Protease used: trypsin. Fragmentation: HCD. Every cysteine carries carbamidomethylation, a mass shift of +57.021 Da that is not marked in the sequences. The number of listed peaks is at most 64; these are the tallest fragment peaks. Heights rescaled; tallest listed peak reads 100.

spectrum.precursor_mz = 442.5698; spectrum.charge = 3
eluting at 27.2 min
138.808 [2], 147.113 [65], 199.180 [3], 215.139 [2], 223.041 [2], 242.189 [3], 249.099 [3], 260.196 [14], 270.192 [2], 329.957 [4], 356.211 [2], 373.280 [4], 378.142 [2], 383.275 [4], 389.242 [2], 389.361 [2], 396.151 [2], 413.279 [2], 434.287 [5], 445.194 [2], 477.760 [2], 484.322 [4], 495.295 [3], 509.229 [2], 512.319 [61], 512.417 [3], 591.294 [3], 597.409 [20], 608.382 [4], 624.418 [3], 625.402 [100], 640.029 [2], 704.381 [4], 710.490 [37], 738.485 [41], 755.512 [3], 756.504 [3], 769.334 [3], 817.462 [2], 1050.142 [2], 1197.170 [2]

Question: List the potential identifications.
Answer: IEEHILSDELK
Chance of being right: 99%
Runners-up: none close

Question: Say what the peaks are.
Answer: 147.113 = y1 | 260.196 = y2 | 389.242 = y3 | 591.294 = y5 | 704.381 = y6 | 817.462 = y7 | 477.760 = y8(2+) | 509.229 = b4 | 215.139 = a2 | 378.142 = internal-EEH-H2O | 396.151 = internal-EEH | 445.194 = internal-LSDE

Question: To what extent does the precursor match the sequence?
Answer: Expected m/z 442.5698; deviation +0.1 ppm.

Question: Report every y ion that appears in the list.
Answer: y1, y2, y3, y5, y6, y7 and y8.

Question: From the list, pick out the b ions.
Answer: b4.

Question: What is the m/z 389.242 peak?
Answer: m/z 389.242: y3, the last 3 residues (ELK), charge 1+.